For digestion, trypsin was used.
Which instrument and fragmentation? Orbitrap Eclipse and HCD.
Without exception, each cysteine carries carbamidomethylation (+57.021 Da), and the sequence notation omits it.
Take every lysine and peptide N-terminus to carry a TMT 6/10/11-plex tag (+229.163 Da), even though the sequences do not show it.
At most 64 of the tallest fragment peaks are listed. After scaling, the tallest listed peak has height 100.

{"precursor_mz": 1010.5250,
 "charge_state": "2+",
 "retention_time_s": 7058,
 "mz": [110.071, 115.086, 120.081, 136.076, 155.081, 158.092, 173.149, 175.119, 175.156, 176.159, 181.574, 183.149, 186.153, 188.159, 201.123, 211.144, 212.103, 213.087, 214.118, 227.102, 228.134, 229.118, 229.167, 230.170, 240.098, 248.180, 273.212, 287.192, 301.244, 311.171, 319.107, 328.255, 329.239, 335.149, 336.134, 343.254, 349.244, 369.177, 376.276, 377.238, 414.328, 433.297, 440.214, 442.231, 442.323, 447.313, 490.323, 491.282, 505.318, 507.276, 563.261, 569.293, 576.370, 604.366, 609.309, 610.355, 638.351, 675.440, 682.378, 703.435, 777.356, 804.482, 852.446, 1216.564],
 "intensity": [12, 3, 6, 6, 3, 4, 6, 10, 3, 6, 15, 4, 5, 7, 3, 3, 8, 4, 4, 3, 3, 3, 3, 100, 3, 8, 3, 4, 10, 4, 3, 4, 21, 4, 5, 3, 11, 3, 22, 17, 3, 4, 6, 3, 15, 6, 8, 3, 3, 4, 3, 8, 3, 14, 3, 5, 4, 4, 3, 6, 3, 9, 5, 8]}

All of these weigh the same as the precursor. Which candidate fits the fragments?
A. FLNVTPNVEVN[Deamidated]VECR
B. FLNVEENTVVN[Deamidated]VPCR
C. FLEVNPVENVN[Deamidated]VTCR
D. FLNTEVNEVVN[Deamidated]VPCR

The peptide is FLNVTPNVEVN[Deamidated]VECR (A).

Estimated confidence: 90%
Peak assignments:
ion	m/z
Imm-F	120.081
y1-NH3	158.092
y1	175.119
cleaved tag	230.170
int(PNV)	311.171
y2	335.149
a1	349.244
b1	377.238
int(PNVE)	440.214
int(NVEV)	442.231
b2	490.323
y4	563.261
a3	576.370
b3	604.366
a4	675.440
b4	703.435
y6	777.356
b5	804.482
y10	1216.564